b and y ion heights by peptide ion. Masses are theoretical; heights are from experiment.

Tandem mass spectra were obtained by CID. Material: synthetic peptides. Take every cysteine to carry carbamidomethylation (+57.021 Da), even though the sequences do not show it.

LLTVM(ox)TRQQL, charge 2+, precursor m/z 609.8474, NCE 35
MZ 227.18; rel_int 8; label b2 | MZ 260.16; rel_int 3; label y2 | MZ 328.22; rel_int 9; label b3 |
MZ 388.22; rel_int 5; label y3 | MZ 396.71; rel_int 7; label y6++ | MZ 416.24; rel_int 1; label b7++ |
MZ 427.29; rel_int 4; label b4 | MZ 446.24; rel_int 3; label y7++ | MZ 480.27; rel_int 11; label b8++ |
MZ 496.76; rel_int 25; label y8++ | MZ 544.32; rel_int 100; label y4 | MZ 553.31; rel_int 11; label y9++ |
MZ 574.33; rel_int 20; label b5 | MZ 645.37; rel_int 24; label y5 | MZ 675.37; rel_int 4; label b6 |
MZ 792.40; rel_int 36; label y6 | MZ 831.48; rel_int 21; label b7 | MZ 891.47; rel_int 12; label y7 |
MZ 959.53; rel_int 14; label b8 | MZ 992.52; rel_int 28; label y8

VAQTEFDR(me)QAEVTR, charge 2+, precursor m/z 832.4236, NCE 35
MZ 276.17; rel_int 3; label y2 | MZ 299.17; rel_int 1; label b3 | MZ 375.24; rel_int 23; label y3 |
MZ 400.22; rel_int 3; label b4 | MZ 437.25; rel_int 100; label y7++ | MZ 494.76; rel_int 4; label y8++ |
MZ 504.28; rel_int 9; label y4 | MZ 529.26; rel_int 5; label b5 | MZ 545.27; rel_int 1; label b9++ |
MZ 568.30; rel_int 33; label y9++ | MZ 575.31; rel_int 16; label y5 | MZ 580.79; rel_int 3; label b10++ |
MZ 632.82; rel_int 3; label y10++ | MZ 645.31; rel_int 3; label b11++ | MZ 676.33; rel_int 3; label b6 |
MZ 683.34; rel_int 7; label y11++ | MZ 703.37; rel_int 25; label y6 | MZ 745.37; rel_int 2; label b13++ |
MZ 747.37; rel_int 5; label y12++ | MZ 782.89; rel_int 4; label y13++ | MZ 791.36; rel_int 13; label b7 |
MZ 873.49; rel_int 38; label y7 | MZ 961.47; rel_int 9; label b8 | MZ 1089.53; rel_int 5; label b9 |
MZ 1160.57; rel_int 12; label b10 | MZ 1289.61; rel_int 45; label b11 | MZ 1388.68; rel_int 13; label b12 |
MZ 1489.73; rel_int 15; label b13

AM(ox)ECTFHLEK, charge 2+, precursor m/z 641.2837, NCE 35
MZ 219.08; rel_int 4; label b2 | MZ 276.16; rel_int 3; label y2 | MZ 348.12; rel_int 2; label b3 |
MZ 389.24; rel_int 7; label y3 | MZ 508.15; rel_int 4; label b4 | MZ 526.30; rel_int 10; label y4 |
MZ 532.25; rel_int 4; label y8++ | MZ 568.23; rel_int 1; label b9++ | MZ 605.77; rel_int 9; label y9++ |
MZ 609.20; rel_int 100; label b5 | MZ 673.37; rel_int 6; label y5 | MZ 756.27; rel_int 2; label b6 |
MZ 774.41; rel_int 8; label y6 | MZ 893.33; rel_int 7; label b7 | MZ 934.45; rel_int 13; label y7 |
MZ 1006.41; rel_int 8; label b8 | MZ 1063.49; rel_int 27; label y8 | MZ 1135.45; rel_int 10; label b9

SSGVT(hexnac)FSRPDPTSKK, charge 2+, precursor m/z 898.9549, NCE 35
MZ 362.24; rel_int 2; label y3 | MZ 560.34; rel_int 96; label y5 | MZ 675.37; rel_int 1; label y6 |
MZ 733.88; rel_int 14; label y11++ | MZ 761.85; rel_int 1; label b13++ | MZ 772.42; rel_int 6; label y7 |
MZ 782.36; rel_int 3; label b6 | MZ 783.41; rel_int 3; label y12++ | MZ 811.92; rel_int 3; label y13++ |
MZ 825.90; rel_int 3; label b14++ | MZ 855.44; rel_int 4; label y14++ | MZ 869.39; rel_int 4; label b7 |
MZ 1015.55; rel_int 3; label y9 | MZ 1025.49; rel_int 2; label b8 | MZ 1122.54; rel_int 1; label b9 |
MZ 1162.62; rel_int 4; label y10 | MZ 1237.57; rel_int 100; label b10 | MZ 1466.75; rel_int 2; label y11 |
MZ 1650.80; rel_int 4; label b14

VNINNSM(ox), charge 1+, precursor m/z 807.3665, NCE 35
MZ 253.09; rel_int 4; label y2 | MZ 327.20; rel_int 4; label b3 | MZ 367.13; rel_int 13; label y3 |
MZ 441.25; rel_int 22; label b4 | MZ 481.17; rel_int 45; label y4 | MZ 555.29; rel_int 72; label b5 |
MZ 594.26; rel_int 65; label y5 | MZ 642.32; rel_int 100; label b6 | MZ 708.30; rel_int 9; label y6

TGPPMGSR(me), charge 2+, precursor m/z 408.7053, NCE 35
MZ 256.13; rel_int 2; label b3 | MZ 329.67; rel_int 100; label y6++ | MZ 333.19; rel_int 2; label y3 |
MZ 358.18; rel_int 3; label y7++ | MZ 484.22; rel_int 1; label b5 | MZ 561.28; rel_int 8; label y5 |
MZ 658.33; rel_int 3; label y6